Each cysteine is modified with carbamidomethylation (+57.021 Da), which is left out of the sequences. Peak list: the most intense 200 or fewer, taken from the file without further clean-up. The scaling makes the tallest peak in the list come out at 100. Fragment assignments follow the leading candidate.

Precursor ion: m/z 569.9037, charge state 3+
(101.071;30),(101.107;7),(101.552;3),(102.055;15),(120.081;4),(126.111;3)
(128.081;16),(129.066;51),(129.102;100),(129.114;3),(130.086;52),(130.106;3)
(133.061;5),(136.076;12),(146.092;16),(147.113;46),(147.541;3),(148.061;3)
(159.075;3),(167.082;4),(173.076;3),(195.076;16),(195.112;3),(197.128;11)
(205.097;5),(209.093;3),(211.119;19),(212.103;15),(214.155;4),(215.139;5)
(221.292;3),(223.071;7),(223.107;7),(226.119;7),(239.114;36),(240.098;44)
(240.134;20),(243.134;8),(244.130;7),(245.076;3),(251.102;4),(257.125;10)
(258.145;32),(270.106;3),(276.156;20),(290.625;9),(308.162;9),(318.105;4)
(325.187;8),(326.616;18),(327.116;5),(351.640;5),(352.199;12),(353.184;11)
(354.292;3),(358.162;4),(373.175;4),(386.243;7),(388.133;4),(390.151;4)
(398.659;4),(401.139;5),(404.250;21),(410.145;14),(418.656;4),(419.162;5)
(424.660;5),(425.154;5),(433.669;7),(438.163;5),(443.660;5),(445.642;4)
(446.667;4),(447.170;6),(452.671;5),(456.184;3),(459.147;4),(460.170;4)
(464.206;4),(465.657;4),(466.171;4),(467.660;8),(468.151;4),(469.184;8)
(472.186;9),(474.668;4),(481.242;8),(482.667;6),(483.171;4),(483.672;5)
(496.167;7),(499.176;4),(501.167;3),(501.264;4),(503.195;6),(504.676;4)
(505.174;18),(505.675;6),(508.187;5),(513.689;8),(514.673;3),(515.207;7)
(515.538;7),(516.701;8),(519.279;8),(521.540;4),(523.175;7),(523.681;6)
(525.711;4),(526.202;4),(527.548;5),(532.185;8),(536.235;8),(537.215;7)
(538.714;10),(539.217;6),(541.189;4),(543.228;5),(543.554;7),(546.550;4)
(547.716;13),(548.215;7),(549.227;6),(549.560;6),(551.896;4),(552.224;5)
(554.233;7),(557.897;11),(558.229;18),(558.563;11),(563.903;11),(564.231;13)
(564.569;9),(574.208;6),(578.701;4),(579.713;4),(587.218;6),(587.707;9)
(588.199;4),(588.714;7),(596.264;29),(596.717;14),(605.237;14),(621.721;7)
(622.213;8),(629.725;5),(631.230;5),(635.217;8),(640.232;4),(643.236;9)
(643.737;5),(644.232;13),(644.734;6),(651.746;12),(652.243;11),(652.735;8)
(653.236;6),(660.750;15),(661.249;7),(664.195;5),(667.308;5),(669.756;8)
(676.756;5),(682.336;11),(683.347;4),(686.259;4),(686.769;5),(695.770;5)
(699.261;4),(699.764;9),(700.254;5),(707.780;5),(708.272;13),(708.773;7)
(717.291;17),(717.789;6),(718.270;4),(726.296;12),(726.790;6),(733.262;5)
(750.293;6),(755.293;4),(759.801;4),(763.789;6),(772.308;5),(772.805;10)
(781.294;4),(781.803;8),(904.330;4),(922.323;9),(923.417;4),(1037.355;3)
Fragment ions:
147.11,y1 +K
276.16,y2 +E
404.25,y3 +K
519.28,y4 +D
682.34,y5 +Y
547.72,y9²⁺
605.24,y10²⁺ +D
669.76,y11²⁺ +E
726.30,y12²⁺ +I
257.13,b2 +QQ
781.29,b13²⁺
129.10,y1-H2O
130.09,y1-NH3
258.15,y2-H2O
386.24,y3-H2O
501.26,y4-H2O
904.33,y7-H2O
452.67,y7-H2O²⁺
503.20,y8-H2O²⁺
538.71,y9-H2O²⁺
596.72,y10-NH3²⁺
660.75,y11-H2O²⁺
717.29,y12-H2O²⁺
781.80,y13-NH3²⁺
239.11,b2-H2O
240.10,b2-NH3
352.20,b3-H2O
353.18,b3-NH3
481.24,b4-H2O
596.26,b5-H2O
667.31,b6-H2O
707.78,b12-H2O²⁺
708.27,b12-NH3²⁺
772.31,b13-H2O²⁺
101.07,a1
563.90,p-H2O³⁺
564.23,p-NH3³⁺
215.14,internal IE-CO
243.13,internal IE
244.13,internal DK
245.08,internal ED
358.16,internal IED
373.18,internal DKE
536.24,internal YDKE
101.11,immonium K
102.06,immonium E
136.08,immonium Y
130.11,y1-H2O isotope
539.22,y9-H2O²⁺ isotope
548.22,y9²⁺ isotope
564.57,p-NH3³⁺ isotope
661.25,y11-H2O²⁺ isotope
708.77,b12-NH3²⁺ isotope
717.79,y12-H2O²⁺ isotope
Candidate peptides:
1) QQIEDATSDYDKEK, carrying a calcium ion in place of two protons (+37.947 Da) at an undetermined site | 0.90

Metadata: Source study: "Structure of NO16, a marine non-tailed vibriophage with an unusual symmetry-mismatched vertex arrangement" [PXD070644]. Organisms in this study: Vibrio anguillarum and Elsinorevirus NO16. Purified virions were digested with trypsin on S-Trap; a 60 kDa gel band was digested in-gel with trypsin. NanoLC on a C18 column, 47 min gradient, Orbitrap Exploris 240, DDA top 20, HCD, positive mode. The sample: material: SDS-PAGE gel band (60 kDa) of purified phage preparation; extract: in-gel trypsin digestion. The protein sample was treated with trypsin for digestion. Mass spectrometer: Orbitrap Exploris 240. Fragmentation method: HCD.